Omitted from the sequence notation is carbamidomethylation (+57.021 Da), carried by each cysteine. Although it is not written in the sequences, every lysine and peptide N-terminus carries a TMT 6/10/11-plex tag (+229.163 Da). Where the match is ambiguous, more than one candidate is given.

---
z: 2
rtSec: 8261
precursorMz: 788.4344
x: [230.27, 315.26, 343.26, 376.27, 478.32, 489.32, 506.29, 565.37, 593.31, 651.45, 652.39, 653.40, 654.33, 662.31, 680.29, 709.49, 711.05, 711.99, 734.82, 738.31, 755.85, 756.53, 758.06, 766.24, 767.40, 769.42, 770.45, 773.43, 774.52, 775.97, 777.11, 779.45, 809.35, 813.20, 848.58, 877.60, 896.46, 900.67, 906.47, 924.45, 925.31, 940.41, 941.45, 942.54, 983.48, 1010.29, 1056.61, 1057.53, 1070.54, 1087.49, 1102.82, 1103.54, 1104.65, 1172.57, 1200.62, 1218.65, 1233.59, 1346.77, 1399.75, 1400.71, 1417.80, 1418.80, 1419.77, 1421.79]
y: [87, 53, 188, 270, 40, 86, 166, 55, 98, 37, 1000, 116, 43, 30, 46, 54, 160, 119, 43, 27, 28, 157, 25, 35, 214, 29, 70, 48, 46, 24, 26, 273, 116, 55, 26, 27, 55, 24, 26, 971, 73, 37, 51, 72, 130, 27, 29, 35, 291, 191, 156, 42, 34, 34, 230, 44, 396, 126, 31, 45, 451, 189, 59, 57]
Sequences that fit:
  LYSSEDYIK [99%]
Cleavages seen: 8 of 8; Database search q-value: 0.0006; Source protein: 26S proteasome non-ATPase regulatory subunit 2 (Psmd2, Q4FZT9); Protein positions: 433-441; Organism: Rattus norvegicus; Cleavage: one end was not made by the enzyme
Assigned peaks:
mz,ion
315.26,a1+
343.26,b1+
376.27,y1+
478.32,a2+
489.32,y2+
506.29,b2+
565.37,a3+
593.31,b3+
652.39,y3+
653.40,y3+ isotope
662.31,b4-H2O+
680.29,b4+
767.40,y4+
779.45,precursor-H2O++
809.35,b5+
906.47,b6-H2O+
924.45,b6+
925.31,b6+ isotope
983.48,y6+
1070.54,y7+
1087.49,b7+
1172.57,a8+
1200.62,b8+
1233.59,y8+

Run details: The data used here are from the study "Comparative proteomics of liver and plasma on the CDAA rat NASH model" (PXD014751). Taxonomy: Rattus norvegicus. Sample conditions: strain: Han Wistar (RjHan:WI); time: 12 weeks on diet; diet: CDAA and CSAA animals mixed in one TMT plex. Proteolysis: trypsin. Instrument: Orbitrap Fusion Lumos, CID. Fragments were measured at unit resolution, so match them within 0.5 m/z.